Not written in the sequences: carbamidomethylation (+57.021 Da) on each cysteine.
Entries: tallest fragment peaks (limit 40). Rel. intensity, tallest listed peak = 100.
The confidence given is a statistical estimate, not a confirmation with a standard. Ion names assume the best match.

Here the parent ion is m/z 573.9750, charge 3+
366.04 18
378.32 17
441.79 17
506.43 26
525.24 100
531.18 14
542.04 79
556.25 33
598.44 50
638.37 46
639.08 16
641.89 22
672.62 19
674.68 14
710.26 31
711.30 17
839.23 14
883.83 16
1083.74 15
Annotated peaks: 525.24 = y4 | 542.04 = b10(2+) | 598.44 = b11(2+) | 638.37 = y5 | 506.43 = b9(2+) | 378.32 = y3 | 441.79 = b8(2+) | 639.08 = y11(2+)
Shortlist:
* SSLRPEIVEALFCAK (90%)
PTMs: only the fixed ones; Calculated monoisotopic mass: 1718.9025 Da; Bond coverage: 6 of 14; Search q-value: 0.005; Residues the ladder does not order: S1-R4, P5-V8, C13-K15

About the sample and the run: Taxon: Oryza sativa. The sample: material: undifferentiated cultured cells; extract: tryptic digest. Protein digestion was performed with trypsin. Data acquired on LTQ Orbitrap. Low-resolution MS/MS; allow 0.5 m/z on fragment masses.